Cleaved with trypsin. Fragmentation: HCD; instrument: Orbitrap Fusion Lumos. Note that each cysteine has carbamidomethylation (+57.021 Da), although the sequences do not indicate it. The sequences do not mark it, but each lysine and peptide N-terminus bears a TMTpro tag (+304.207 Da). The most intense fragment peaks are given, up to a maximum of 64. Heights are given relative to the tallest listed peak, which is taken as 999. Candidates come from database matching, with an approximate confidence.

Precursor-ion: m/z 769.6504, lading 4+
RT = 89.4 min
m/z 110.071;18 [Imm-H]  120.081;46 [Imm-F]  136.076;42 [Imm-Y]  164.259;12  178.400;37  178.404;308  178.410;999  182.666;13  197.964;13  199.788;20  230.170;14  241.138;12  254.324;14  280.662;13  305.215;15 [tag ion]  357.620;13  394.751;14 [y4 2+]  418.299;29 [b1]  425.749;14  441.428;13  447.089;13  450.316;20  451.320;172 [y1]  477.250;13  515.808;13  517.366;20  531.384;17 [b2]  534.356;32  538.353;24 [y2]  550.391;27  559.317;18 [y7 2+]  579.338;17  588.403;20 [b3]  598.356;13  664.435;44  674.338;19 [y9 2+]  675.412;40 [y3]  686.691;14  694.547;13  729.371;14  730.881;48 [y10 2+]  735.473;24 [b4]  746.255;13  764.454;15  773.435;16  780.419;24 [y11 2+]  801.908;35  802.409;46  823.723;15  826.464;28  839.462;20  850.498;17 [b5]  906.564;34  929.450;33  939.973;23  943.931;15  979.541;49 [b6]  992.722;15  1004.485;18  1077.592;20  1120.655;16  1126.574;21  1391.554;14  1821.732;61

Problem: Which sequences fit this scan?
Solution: IIGFDEYM[Oxidation]NLVLDDAEEIHSK
Confidence: high, 99%

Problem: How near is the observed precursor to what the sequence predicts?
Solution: Theory gives m/z 769.6515; the error is then -1.4 ppm.

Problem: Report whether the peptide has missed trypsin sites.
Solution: No site was missed.

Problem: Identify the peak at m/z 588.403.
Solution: m/z 588.403 corresponds to b3, i.e. the first 3 residues (IIG), charge 1+.

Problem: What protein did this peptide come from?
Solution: Small nuclear ribonucleoprotein E (SNRPE, P62304), residues 47 to 67.